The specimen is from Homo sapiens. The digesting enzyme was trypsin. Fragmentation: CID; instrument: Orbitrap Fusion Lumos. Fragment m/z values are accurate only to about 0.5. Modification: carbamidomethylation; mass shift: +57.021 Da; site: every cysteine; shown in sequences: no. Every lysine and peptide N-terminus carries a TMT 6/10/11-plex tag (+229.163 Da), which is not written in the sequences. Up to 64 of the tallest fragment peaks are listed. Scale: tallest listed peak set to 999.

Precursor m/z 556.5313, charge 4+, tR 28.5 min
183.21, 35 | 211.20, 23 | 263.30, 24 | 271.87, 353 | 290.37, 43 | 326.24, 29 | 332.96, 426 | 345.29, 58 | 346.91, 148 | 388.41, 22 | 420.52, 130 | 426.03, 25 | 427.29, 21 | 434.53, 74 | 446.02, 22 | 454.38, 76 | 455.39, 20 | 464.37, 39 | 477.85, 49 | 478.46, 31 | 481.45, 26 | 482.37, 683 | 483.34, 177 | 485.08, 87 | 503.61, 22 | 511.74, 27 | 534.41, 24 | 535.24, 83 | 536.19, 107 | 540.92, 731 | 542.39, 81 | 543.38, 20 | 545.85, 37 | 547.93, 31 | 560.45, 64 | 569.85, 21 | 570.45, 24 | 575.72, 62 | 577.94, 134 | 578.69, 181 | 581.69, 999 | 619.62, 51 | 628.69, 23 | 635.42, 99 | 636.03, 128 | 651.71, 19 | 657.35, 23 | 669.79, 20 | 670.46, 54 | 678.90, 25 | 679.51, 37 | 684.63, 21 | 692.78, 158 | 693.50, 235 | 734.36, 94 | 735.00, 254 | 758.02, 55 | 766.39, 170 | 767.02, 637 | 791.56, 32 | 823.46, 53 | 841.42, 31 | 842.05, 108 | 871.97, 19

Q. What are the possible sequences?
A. DHPLM(ox)DDSVTPIDNRPR
Estimated probability: 0.99

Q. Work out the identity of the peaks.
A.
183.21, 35 unassigned | 211.20, 23 unassigned | 263.30, 24 unassigned | 271.87, 353 y4++ | 290.37, 43 unassigned | 326.24, 29 unassigned | 332.96, 426 unassigned | 345.29, 58 b1 | 346.91, 148 b4++ | 388.41, 22 unassigned | 420.52, 130 b5++ | 426.03, 25 unassigned | 427.29, 21 unassigned | 434.53, 74 unassigned | 446.02, 22 unassigned | 454.38, 76 a2 | 455.39, 20 unassigned | 464.37, 39 b2-H2O | 477.85, 49 unassigned | 478.46, 31 unassigned | 481.45, 26 unassigned | 482.37, 683 b2 | 483.34, 177 b2 iso1 | 485.08, 87 y8++ | 503.61, 22 unassigned | 511.74, 27 unassigned | 534.41, 24 y9++ | 535.24, 83 b7++ | 536.19, 107 unassigned | 540.92, 731 unassigned | 542.39, 81 y4 | 543.38, 20 y4 iso1 | 545.85, 37 unassigned | 547.93, 31 unassigned | 560.45, 64 unassigned | 569.85, 21 unassigned | 570.45, 24 unassigned | 575.72, 62 unassigned | 577.94, 134 y10++ | 578.69, 181 unassigned | 581.69, 999 y15+++ | 619.62, 51 unassigned | 628.69, 23 unassigned | 635.42, 99 y11++ | 636.03, 128 unassigned | 651.71, 19 unassigned | 657.35, 23 y5 | 669.79, 20 unassigned | 670.46, 54 unassigned | 678.90, 25 b10++ | 679.51, 37 unassigned | 684.63, 21 unassigned | 692.78, 158 y12++ | 693.50, 235 unassigned | 734.36, 94 unassigned | 735.00, 254 unassigned | 758.02, 55 unassigned | 766.39, 170 y13++ | 767.02, 637 unassigned | 791.56, 32 unassigned | 823.46, 53 unassigned | 841.42, 31 unassigned | 842.05, 108 unassigned | 871.97, 19 unassigned

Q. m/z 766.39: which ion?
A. That's y13++ at m/z 766.39, in other words the last 13 residues (MDDSVTPIDNRPR), charge 2+.